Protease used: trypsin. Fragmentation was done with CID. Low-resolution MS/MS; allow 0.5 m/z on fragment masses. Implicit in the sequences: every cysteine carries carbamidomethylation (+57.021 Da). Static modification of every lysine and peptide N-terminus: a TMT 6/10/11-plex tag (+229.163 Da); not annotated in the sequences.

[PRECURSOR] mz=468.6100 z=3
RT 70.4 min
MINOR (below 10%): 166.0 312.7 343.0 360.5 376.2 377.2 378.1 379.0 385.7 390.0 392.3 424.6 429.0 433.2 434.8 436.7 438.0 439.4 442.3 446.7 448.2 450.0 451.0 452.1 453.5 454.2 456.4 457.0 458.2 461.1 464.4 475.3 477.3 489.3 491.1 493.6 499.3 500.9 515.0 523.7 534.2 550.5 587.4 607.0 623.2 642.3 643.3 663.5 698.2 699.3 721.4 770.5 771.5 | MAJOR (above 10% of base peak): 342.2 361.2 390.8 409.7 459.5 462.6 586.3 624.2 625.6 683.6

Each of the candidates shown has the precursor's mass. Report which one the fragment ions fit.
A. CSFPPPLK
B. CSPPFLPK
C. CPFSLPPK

A, i.e. CSFPPPLK.

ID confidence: very high, 99%
Fragment annotation:
mz,ion
342.2,y(4)++
361.2,b(4)++
376.2,y(1)
377.2,y(1) iso1
390.8,y(5)++
409.7,b(5)++
458.2,b(6)++
462.6,parent-H2O+++
489.3,y(2)
586.3,y(3)
587.4,y(3) iso1
624.2,b(3)
683.6,y(4)
721.4,b(4)